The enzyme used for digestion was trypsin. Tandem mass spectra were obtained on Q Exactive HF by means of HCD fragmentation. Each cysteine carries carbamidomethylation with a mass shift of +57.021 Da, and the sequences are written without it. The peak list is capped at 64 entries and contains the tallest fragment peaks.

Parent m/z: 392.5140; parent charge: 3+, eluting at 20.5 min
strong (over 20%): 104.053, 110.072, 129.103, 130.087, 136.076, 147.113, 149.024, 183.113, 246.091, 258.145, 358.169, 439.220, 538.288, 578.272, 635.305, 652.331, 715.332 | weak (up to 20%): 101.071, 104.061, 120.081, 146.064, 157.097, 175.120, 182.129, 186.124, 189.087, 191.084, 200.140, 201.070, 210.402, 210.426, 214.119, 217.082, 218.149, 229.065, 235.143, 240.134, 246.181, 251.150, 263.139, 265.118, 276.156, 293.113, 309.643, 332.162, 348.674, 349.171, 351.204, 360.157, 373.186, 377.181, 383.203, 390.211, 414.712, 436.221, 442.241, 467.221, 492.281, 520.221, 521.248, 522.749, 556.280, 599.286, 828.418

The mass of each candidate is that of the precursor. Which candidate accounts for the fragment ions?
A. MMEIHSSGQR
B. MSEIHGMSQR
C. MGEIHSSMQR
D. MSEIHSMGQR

(B)
The b and y ions that match come to 2 for A, 9 for B, 3 for C and 7 for D.

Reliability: near certain
Peaks accounted for:
| m/z | ion |
|---|---|
| 101.07 | Q immonium |
| 104.05 | M immonium |
| 110.07 | H immonium |
| 175.12 | y1 |
| 191.08 | a2 |
| 201.07 | b2-H2O |
| 358.17 | y6²⁺ |
| 373.19 | y3-NH3 |
| 390.21 | y3 |
| 414.71 | y7²⁺ |
| 521.25 | y4 |
| 522.75 | y9²⁺ |
| 578.27 | y5 |
| 715.33 | y6 |
| 828.42 | y7 |